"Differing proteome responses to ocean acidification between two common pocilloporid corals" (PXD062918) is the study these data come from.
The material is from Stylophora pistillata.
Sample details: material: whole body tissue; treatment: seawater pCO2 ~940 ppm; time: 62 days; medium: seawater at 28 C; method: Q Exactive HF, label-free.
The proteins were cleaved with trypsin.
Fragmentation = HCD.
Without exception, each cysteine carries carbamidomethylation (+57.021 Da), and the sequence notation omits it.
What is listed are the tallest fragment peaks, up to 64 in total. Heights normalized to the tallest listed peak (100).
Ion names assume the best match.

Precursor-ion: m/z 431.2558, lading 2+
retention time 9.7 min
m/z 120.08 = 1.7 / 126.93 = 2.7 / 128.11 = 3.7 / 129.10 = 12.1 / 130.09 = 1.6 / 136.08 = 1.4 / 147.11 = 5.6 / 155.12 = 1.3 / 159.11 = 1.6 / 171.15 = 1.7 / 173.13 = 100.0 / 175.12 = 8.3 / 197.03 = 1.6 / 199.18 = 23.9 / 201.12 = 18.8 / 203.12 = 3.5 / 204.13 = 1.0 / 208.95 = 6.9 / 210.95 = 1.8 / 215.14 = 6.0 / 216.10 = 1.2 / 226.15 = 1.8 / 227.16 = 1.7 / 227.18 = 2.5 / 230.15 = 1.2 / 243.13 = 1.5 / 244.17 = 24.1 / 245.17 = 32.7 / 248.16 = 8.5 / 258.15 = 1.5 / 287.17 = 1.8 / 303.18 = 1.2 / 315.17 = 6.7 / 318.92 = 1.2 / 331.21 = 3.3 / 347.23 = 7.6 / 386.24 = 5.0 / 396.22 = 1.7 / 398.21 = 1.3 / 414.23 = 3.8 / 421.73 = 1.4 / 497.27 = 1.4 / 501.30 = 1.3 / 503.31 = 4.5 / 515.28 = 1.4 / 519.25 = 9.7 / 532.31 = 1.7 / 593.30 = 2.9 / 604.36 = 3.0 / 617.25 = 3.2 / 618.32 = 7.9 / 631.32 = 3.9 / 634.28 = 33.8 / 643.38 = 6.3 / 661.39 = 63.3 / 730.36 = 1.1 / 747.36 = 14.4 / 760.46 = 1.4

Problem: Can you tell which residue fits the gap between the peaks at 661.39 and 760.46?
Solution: Gap 99.07: valine (V), residue mass 99.07.

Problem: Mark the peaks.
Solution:
ion	m/z
y1-H2O	129.10
y1-NH3	130.09
y1	147.11
a2	173.13
b2	201.12
y4-NH3++	215.14
internal GTG	216.10
a3	230.15
y2	248.16
b3	258.15
internal VGTG	315.17
y3	347.23
b5-H2O	398.21
b6-H2O	497.27
y5	503.31
b6	515.28
y6	604.36
y7-H2O	643.38
y7	661.39
y8	760.46

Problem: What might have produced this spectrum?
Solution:
* TVGTGVVTK (secure)